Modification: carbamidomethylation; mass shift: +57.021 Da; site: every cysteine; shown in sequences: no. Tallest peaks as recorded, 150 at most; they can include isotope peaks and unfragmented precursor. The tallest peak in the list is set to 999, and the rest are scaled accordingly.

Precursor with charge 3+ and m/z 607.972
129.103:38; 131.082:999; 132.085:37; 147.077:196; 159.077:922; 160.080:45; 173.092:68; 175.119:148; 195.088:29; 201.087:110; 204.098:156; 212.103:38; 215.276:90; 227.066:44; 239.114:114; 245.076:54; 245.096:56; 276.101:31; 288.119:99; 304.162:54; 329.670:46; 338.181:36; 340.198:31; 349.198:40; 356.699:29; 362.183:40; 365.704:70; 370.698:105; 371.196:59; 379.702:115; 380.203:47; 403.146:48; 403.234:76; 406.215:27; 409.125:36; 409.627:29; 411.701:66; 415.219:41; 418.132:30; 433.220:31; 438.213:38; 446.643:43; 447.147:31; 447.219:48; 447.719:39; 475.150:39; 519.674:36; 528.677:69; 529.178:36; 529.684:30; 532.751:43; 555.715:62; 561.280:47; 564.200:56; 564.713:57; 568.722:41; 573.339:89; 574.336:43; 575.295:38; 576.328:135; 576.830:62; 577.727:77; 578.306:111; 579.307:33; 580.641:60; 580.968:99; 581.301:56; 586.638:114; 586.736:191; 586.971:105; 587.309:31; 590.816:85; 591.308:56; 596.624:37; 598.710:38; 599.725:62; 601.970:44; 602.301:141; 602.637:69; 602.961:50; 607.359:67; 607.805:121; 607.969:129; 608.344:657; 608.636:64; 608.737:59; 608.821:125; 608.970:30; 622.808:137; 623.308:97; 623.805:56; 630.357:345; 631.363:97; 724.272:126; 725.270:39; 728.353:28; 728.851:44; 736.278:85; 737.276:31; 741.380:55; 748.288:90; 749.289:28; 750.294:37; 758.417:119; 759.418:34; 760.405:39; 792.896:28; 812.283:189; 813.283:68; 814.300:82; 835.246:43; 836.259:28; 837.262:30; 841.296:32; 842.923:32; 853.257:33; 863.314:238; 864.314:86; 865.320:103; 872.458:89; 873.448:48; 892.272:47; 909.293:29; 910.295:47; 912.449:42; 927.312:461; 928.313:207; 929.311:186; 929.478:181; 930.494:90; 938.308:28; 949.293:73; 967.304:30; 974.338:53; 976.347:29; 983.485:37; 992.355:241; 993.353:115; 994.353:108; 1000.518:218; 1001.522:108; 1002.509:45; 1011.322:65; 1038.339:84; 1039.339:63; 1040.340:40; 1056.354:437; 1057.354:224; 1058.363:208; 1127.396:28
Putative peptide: HTKPNPM[+15.9949]AGNQGGIVER (high, 99%)
Chemical formula: C75H124N26O25S; Calculated mass: 1820.8952 Da; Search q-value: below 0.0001; Observed mass: 1820.894 Da; Order not fixed by the main ion series: P4-N5, G13-I14
Fragment matches: {"630.357": "y6", "1000.518": "y10", "929.478": "y9", "175.119": "y1", "602.301": "p-NH3+++", "622.808": "y12++", "607.969": "p+++", "758.417": "y7", "239.114": "b2", "586.638": "p-CH4SO+++", "578.306": "b5", "1001.522": "y10 13C", "586.971": "p-CH4SO+++ 13C", "631.363": "y6 13C", "623.308": "y12++ 13C", "573.339": "y5", "872.458": "y8", "403.234": "y3", "602.637": "p-NH3+++ 13C", "411.701": "b7++", "371.196": "y7-NH3++", "623.805": "y12++ 13C2", "304.162": "y2", "447.219": "b8++", "561.280": "b5-NH3", "329.670": "b6-NH3++", "728.851": "y14++ 13C", "601.970": "p-H2O+++", "532.751": "b10++", "912.449": "y9-NH3", "349.198": "b3-H2O", "447.719": "b8++ 13C", "438.213": "b8-H2O++", "983.485": "y10-NH3", "338.181": "b6++", "759.418": "y7 13C", "579.307": "b5 13C", "842.923": "y16++", "340.198": "internal KPN", "276.101": "internal M[+15.9949]AG", "587.309": "p-CH4SO+++ 13C2", "728.353": "y14++"}

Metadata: Proteolysis was carried out with trypsin. Peptides were fragmented with HCD and the spectra were recorded on Q Exactive HF-X.